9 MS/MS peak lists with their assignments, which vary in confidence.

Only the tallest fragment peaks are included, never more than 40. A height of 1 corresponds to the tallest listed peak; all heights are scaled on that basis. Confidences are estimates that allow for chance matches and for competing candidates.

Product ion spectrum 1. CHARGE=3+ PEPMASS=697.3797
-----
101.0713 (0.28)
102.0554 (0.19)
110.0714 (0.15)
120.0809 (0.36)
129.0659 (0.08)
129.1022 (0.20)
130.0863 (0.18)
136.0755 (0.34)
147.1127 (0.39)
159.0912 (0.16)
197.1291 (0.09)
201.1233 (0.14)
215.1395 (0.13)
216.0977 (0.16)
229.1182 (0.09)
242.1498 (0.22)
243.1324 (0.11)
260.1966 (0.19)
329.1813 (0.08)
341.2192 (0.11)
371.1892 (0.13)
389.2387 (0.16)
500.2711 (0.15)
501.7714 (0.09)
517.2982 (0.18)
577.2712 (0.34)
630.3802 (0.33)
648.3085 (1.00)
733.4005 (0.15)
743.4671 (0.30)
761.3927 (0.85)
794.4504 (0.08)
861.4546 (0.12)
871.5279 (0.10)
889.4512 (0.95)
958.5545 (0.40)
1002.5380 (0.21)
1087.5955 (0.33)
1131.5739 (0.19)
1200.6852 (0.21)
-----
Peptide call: RYQEALQLESQLLQELK selected as M+1 - near certain
Interpreted peaks:
-----
101.0713 (0.28) imm Q
102.0554 (0.19) imm E
110.0714 (0.15) none
120.0809 (0.36) none
129.0659 (0.08) none
129.1022 (0.20) y1-H2O
130.0863 (0.18) y1-NH3
136.0755 (0.34) imm Y
147.1127 (0.39) y1
159.0912 (0.16) none
197.1291 (0.09) none
201.1233 (0.14) none
215.1395 (0.13) internal LE-CO
216.0977 (0.16) internal SQ
229.1182 (0.09) none
242.1498 (0.22) internal LQ
243.1324 (0.11) internal LE
260.1966 (0.19) y2
329.1813 (0.08) internal SQL
341.2192 (0.11) none
371.1892 (0.13) internal QLE
389.2387 (0.16) y3
500.2711 (0.15) y4-NH3
501.7714 (0.09) b8++
517.2982 (0.18) y4
577.2712 (0.34) b4
630.3802 (0.33) y5
648.3085 (1.00) b5
733.4005 (0.15) a6
743.4671 (0.30) y6
761.3927 (0.85) b6
794.4504 (0.08) none
861.4546 (0.12) a7
871.5279 (0.10) y7
889.4512 (0.95) b7
958.5545 (0.40) y8
1002.5380 (0.21) b8
1087.5955 (0.33) y9
1131.5739 (0.19) b9
1200.6852 (0.21) y10
-----

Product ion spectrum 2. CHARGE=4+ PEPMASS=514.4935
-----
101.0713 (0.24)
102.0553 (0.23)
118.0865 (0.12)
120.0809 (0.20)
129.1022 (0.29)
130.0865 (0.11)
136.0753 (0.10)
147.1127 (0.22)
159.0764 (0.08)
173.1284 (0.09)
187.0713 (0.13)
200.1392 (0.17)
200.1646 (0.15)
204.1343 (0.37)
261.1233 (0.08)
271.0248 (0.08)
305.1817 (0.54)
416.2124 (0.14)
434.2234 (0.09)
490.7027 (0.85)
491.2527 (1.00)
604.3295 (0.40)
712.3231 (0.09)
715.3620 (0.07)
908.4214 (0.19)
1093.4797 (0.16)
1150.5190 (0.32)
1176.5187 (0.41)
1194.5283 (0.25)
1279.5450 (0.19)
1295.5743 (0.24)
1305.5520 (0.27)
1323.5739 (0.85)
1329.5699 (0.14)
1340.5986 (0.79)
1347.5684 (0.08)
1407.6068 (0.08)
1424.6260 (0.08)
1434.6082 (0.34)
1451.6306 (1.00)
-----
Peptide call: NLQQEITDLTEQLGETGK + a calcium ion in place of two protons (+37.947 Da) (site open) - very likely
Interpreted peaks:
-----
101.0713 (0.24) imm Q
102.0553 (0.23) imm E
118.0865 (0.12) none
120.0809 (0.20) none
129.1022 (0.29) y1-H2O
130.0865 (0.11) y1-NH3
136.0753 (0.10) none
147.1127 (0.22) y1
159.0764 (0.08) internal TG
173.1284 (0.09) none
187.0713 (0.13) internal GE
200.1392 (0.17) a2
200.1646 (0.15) none
204.1343 (0.37) y2
261.1233 (0.08) none
271.0248 (0.08) none
305.1817 (0.54) y3
416.2124 (0.14) y4-H2O
434.2234 (0.09) y4
490.7027 (0.85) none
491.2527 (1.00) none
604.3295 (0.40) y6
712.3231 (0.09) none
715.3620 (0.07) y7-NH3
908.4214 (0.19) none
1093.4797 (0.16) b9
1150.5190 (0.32) none
1176.5187 (0.41) b10-H2O
1194.5283 (0.25) b10
1279.5450 (0.19) none
1295.5743 (0.24) a11
1305.5520 (0.27) b11-H2O
1323.5739 (0.85) b11
1329.5699 (0.14) none
1340.5986 (0.79) none
1347.5684 (0.08) none
1407.6068 (0.08) none
1424.6260 (0.08) none
1434.6082 (0.34) b12-NH3
1451.6306 (1.00) b12
-----

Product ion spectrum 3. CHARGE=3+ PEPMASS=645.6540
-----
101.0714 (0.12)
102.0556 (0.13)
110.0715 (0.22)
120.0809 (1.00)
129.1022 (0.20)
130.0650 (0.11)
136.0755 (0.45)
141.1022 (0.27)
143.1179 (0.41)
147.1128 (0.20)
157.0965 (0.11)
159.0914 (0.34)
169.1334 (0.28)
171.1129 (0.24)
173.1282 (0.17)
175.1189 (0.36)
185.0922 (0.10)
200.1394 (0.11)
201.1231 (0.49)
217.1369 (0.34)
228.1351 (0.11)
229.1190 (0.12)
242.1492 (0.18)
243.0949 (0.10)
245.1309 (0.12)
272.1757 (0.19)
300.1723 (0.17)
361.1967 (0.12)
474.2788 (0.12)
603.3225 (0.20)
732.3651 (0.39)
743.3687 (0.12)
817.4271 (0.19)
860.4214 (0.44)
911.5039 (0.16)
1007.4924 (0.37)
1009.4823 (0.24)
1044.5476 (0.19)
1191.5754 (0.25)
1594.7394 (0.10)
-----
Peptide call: IWTDLNPSFQEELWR selected as M+1 - near certain
Interpreted peaks:
-----
101.0714 (0.12) imm Q
102.0556 (0.13) imm E
110.0715 (0.22) none
120.0809 (1.00) imm F
129.1022 (0.20) none
130.0650 (0.11) none
136.0755 (0.45) none
141.1022 (0.27) none
143.1179 (0.41) none
147.1128 (0.20) none
157.0965 (0.11) internal PS-CO
159.0914 (0.34) imm W
169.1334 (0.28) none
171.1129 (0.24) none
173.1282 (0.17) none
175.1189 (0.36) y1
185.0922 (0.10) internal PS
200.1394 (0.11) internal LN-CO
201.1231 (0.49) internal DL-CO
217.1369 (0.34) none
228.1351 (0.11) internal LN
229.1190 (0.12) internal DL
242.1492 (0.18) none
243.0949 (0.10) none
245.1309 (0.12) none
272.1757 (0.19) a2
300.1723 (0.17) b2
361.1967 (0.12) y2
474.2788 (0.12) y3
603.3225 (0.20) y4
732.3651 (0.39) y5
743.3687 (0.12) b6
817.4271 (0.19) none
860.4214 (0.44) y6
911.5039 (0.16) none
1007.4924 (0.37) y7
1009.4823 (0.24) none
1044.5476 (0.19) none
1191.5754 (0.25) y9
1594.7394 (0.10) none
-----

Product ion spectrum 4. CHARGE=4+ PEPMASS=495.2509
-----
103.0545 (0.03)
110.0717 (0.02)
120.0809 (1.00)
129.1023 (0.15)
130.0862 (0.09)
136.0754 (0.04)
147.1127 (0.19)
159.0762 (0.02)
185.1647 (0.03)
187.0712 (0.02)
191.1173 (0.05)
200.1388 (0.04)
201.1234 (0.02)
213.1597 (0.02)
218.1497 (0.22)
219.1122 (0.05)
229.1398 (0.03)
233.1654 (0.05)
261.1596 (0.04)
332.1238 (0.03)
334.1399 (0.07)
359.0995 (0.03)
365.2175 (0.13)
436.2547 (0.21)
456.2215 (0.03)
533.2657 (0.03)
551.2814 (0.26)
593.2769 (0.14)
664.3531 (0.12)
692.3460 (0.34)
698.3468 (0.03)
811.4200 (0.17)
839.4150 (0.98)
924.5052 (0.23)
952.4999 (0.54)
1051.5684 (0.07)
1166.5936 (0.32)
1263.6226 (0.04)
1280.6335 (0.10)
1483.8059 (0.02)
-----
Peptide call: PSDRHVFIVDNFDAFAK - near certain
Interpreted peaks:
-----
103.0545 (0.03) none
110.0717 (0.02) imm H
120.0809 (1.00) imm F
129.1023 (0.15) y1-H2O
130.0862 (0.09) y1-NH3
136.0754 (0.04) none
147.1127 (0.19) y1
159.0762 (0.02) internal DA-CO
185.1647 (0.03) internal IV-CO
187.0712 (0.02) internal DA
191.1173 (0.05) internal AF-CO
200.1388 (0.04) y2-H2O
201.1234 (0.02) y2-NH3
213.1597 (0.02) internal IV
218.1497 (0.22) y2
219.1122 (0.05) internal AF
229.1398 (0.03) none
233.1654 (0.05) internal FI-CO
261.1596 (0.04) internal FI
332.1238 (0.03) none
334.1399 (0.07) internal FDA
359.0995 (0.03) none
365.2175 (0.13) y3
436.2547 (0.21) y4
456.2215 (0.03) b4
533.2657 (0.03) y5-H2O
551.2814 (0.26) y5
593.2769 (0.14) b5
664.3531 (0.12) a6
692.3460 (0.34) b6
698.3468 (0.03) y6
811.4200 (0.17) a7
839.4150 (0.98) b7
924.5052 (0.23) a8
952.4999 (0.54) b8
1051.5684 (0.07) b9
1166.5936 (0.32) b10
1263.6226 (0.04) none
1280.6335 (0.10) b11
1483.8059 (0.02) none
-----

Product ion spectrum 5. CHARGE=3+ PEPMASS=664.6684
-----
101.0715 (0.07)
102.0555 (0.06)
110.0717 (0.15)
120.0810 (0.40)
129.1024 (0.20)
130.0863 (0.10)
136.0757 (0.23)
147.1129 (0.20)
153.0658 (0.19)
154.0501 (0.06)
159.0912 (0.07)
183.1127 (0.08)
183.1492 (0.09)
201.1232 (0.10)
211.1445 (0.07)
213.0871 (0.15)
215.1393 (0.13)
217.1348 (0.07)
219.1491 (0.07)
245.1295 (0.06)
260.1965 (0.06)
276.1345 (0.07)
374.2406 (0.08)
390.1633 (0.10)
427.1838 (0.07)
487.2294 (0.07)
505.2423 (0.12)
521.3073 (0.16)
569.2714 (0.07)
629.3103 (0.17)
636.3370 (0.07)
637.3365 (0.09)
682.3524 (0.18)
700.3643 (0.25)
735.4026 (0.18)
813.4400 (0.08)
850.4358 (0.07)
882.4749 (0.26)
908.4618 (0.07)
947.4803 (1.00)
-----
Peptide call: IPFSGPNISMPDVDFNLK selected as M+1 - very likely
Interpreted peaks:
-----
101.0715 (0.07) none
102.0555 (0.06) none
110.0717 (0.15) none
120.0810 (0.40) imm F
129.1024 (0.20) y1-H2O
130.0863 (0.10) y1-NH3
136.0757 (0.23) none
147.1129 (0.20) y1
153.0658 (0.19) none
154.0501 (0.06) none
159.0912 (0.07) none
183.1127 (0.08) internal IS-H2O
183.1492 (0.09) a2
201.1232 (0.10) internal IS
211.1445 (0.07) b2
213.0871 (0.15) internal PD
215.1393 (0.13) none
217.1348 (0.07) internal PF-CO
219.1491 (0.07) none
245.1295 (0.06) internal PF
260.1965 (0.06) y2
276.1345 (0.07) none
374.2406 (0.08) y3
390.1633 (0.10) none
427.1838 (0.07) internal PDVD
487.2294 (0.07) none
505.2423 (0.12) none
521.3073 (0.16) y4
569.2714 (0.07) none
629.3103 (0.17) none
636.3370 (0.07) y5
637.3365 (0.09) y5 isotope
682.3524 (0.18) none
700.3643 (0.25) none
735.4026 (0.18) y6
813.4400 (0.08) none
850.4358 (0.07) y7
882.4749 (0.26) none
908.4618 (0.07) none
947.4803 (1.00) y8
-----

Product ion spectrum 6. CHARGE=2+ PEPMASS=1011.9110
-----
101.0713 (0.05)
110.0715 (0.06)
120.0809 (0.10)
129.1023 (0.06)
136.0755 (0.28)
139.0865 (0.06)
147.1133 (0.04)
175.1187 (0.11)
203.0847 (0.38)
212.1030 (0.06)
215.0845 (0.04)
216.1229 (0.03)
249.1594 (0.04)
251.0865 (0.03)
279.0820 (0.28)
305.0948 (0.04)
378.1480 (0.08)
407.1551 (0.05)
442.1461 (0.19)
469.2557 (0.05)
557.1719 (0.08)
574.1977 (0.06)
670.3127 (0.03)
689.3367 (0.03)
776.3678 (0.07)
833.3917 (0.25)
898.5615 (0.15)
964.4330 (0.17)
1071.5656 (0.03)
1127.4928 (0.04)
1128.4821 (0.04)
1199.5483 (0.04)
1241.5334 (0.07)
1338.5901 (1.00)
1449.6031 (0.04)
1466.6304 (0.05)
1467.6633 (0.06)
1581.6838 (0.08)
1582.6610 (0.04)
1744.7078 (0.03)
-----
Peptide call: M[+15.9949]MYDQPNYMGSGYFFR - likely; MM[+15.9949]YDQPNYMGSGYFFR - long shot
The peaks do not settle the modification site.
Interpreted peaks under the best match:
-----
101.0713 (0.05) imm Q
110.0715 (0.06) none
120.0809 (0.10) imm F
129.1023 (0.06) none
136.0755 (0.28) imm Y
139.0865 (0.06) none
147.1133 (0.04) none
175.1187 (0.11) y1
203.0847 (0.38) none
212.1030 (0.06) internal PN
215.0845 (0.04) b2-CH4SO
216.1229 (0.03) none
249.1594 (0.04) none
251.0865 (0.03) a2
279.0820 (0.28) b2
305.0948 (0.04) none
378.1480 (0.08) b3-CH4SO
407.1551 (0.05) internal YDQ
442.1461 (0.19) b3
469.2557 (0.05) y3
557.1719 (0.08) b4
574.1977 (0.06) none
670.3127 (0.03) none
689.3367 (0.03) y5
776.3678 (0.07) y6
833.3917 (0.25) y7
898.5615 (0.15) none
964.4330 (0.17) y8
1071.5656 (0.03) none
1127.4928 (0.04) y9
1128.4821 (0.04) none
1199.5483 (0.04) none
1241.5334 (0.07) y10
1338.5901 (1.00) y11
1449.6031 (0.04) y12-NH3
1466.6304 (0.05) y12
1467.6633 (0.06) none
1581.6838 (0.08) y13
1582.6610 (0.04) none
1744.7078 (0.03) none
-----

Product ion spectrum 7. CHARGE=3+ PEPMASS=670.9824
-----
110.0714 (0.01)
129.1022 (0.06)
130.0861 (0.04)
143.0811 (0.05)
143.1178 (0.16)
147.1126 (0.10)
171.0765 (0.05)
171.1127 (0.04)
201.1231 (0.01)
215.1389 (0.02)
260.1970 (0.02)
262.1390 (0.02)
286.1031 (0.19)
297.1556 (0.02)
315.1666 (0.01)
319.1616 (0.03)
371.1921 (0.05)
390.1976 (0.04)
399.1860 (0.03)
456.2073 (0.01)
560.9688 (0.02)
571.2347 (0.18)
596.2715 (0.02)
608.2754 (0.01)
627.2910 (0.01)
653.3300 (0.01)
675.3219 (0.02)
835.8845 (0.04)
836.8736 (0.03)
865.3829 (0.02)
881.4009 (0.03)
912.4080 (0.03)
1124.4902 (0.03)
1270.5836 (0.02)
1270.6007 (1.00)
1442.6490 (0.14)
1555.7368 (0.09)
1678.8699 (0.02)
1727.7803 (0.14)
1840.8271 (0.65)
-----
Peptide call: GLP[+15.9949]GDLGDP[+15.9949]GPRGDVGEAGDK - likely
Interpreted peaks:
-----
110.0714 (0.01) none
129.1022 (0.06) y1-H2O
130.0861 (0.04) y1-NH3
143.0811 (0.05) internal P[+15.9949]G-CO
143.1178 (0.16) a2
147.1126 (0.10) y1
171.0765 (0.05) internal P[+15.9949]G
171.1127 (0.04) b2
201.1231 (0.01) none
215.1389 (0.02) none
260.1970 (0.02) none
262.1390 (0.02) y2
286.1031 (0.19) internal P[+15.9949]GD
297.1556 (0.02) none
315.1666 (0.01) none
319.1616 (0.03) y3
371.1921 (0.05) none
390.1976 (0.04) y4
399.1860 (0.03) internal LP[+15.9949]GD
456.2073 (0.01) b5
560.9688 (0.02) none
571.2347 (0.18) internal P[+15.9949]GDLGD
596.2715 (0.02) none
608.2754 (0.01) none
627.2910 (0.01) y13-NH3++
653.3300 (0.01) none
675.3219 (0.02) none
835.8845 (0.04) y17++
836.8736 (0.03) none
865.3829 (0.02) none
881.4009 (0.03) none
912.4080 (0.03) y19-NH3++
1124.4902 (0.03) none
1270.5836 (0.02) none
1270.6007 (1.00) y13
1442.6490 (0.14) y15
1555.7368 (0.09) y16
1678.8699 (0.02) none
1727.7803 (0.14) y18
1840.8271 (0.65) y19
-----

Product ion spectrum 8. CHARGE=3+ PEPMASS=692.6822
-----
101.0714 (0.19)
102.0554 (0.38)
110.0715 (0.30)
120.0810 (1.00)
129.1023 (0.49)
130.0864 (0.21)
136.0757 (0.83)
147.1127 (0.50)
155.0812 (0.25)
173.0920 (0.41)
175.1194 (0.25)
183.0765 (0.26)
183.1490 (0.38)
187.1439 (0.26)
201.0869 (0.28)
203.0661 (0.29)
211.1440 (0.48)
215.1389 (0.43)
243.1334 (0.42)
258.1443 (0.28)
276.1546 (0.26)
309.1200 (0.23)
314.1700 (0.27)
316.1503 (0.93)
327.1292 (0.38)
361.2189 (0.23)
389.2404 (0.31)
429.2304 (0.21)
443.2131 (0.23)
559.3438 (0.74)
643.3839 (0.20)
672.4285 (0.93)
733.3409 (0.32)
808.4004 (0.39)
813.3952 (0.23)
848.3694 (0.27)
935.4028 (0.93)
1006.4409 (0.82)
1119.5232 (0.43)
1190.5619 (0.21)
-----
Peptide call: EASGLYTLTSMLYM[+15.9949]HLTK selected as M+1 - toss-up; TTQELDIVNDDEKSVLEK - long shot
Another sequence also explains some of the peaks.
Interpreted peaks under the best match:
-----
101.0714 (0.19) none
102.0554 (0.38) a1
110.0715 (0.30) imm H
120.0810 (1.00) none
129.1023 (0.49) y1-H2O
130.0864 (0.21) y1-NH3
136.0757 (0.83) imm Y
147.1127 (0.50) y1
155.0812 (0.25) none
173.0920 (0.41) a2
175.1194 (0.25) none
183.0765 (0.26) b2-H2O
183.1490 (0.38) none
187.1439 (0.26) none
201.0869 (0.28) b2
203.0661 (0.29) none
211.1440 (0.48) none
215.1389 (0.43) none
243.1334 (0.42) none
258.1443 (0.28) internal SGL
276.1546 (0.26) none
309.1200 (0.23) none
314.1700 (0.27) y5-H2O++
316.1503 (0.93) none
327.1292 (0.38) b4-H2O
361.2189 (0.23) none
389.2404 (0.31) none
429.2304 (0.21) none
443.2131 (0.23) none
559.3438 (0.74) none
643.3839 (0.20) none
672.4285 (0.93) none
733.3409 (0.32) none
808.4004 (0.39) y6
813.3952 (0.23) none
848.3694 (0.27) none
935.4028 (0.93) none
1006.4409 (0.82) none
1119.5232 (0.43) none
1190.5619 (0.21) none
-----

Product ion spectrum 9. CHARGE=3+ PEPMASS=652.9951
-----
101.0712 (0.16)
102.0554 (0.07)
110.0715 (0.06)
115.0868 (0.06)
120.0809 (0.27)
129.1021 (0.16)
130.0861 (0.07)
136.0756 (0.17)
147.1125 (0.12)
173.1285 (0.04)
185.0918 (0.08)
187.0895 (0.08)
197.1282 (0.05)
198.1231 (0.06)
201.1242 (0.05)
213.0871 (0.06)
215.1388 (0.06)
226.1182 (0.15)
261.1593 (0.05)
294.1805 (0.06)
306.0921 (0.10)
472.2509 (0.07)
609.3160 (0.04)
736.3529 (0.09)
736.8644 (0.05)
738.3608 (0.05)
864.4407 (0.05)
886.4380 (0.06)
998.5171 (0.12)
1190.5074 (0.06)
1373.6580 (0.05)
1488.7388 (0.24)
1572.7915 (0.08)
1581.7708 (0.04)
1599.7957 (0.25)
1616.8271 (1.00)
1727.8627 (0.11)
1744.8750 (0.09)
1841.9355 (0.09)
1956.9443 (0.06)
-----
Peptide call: DPQPTELAQLVAALPNNK with a calcium ion in place of two protons (+37.947 Da) (unlocalised) - toss-up
Interpreted peaks:
-----
101.0712 (0.16) imm Q
102.0554 (0.07) none
110.0715 (0.06) none
115.0868 (0.06) none
120.0809 (0.27) none
129.1021 (0.16) y1-H2O
130.0861 (0.07) y1-NH3
136.0756 (0.17) none
147.1125 (0.12) y1
173.1285 (0.04) none
185.0918 (0.08) a2
187.0895 (0.08) none
197.1282 (0.05) none
198.1231 (0.06) internal PQ-CO
201.1242 (0.05) none
213.0871 (0.06) b2
215.1388 (0.06) none
226.1182 (0.15) internal PQ
261.1593 (0.05) y2
294.1805 (0.06) none
306.0921 (0.10) none
472.2509 (0.07) y4
609.3160 (0.04) none
736.3529 (0.09) none
736.8644 (0.05) none
738.3608 (0.05) none
864.4407 (0.05) y16-NH3++
886.4380 (0.06) none
998.5171 (0.12) none
1190.5074 (0.06) none
1373.6580 (0.05) none
1488.7388 (0.24) none
1572.7915 (0.08) none
1581.7708 (0.04) none
1599.7957 (0.25) y15-NH3
1616.8271 (1.00) y15
1727.8627 (0.11) y16-NH3
1744.8750 (0.09) y16
1841.9355 (0.09) y17
1956.9443 (0.06) none
-----

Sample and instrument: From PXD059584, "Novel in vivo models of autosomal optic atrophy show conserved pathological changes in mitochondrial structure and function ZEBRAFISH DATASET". Species: Danio rerio. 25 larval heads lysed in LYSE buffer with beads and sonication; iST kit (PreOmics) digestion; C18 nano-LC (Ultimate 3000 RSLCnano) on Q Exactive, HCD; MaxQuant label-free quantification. Sample details: material: larval heads. Proteolytic enzyme: trypsin. What were the spectra measured on? Q Exactive. These are deconvoluted peaks, so an ion of higher charge, the precursor included, can appear at its 1+ m/z.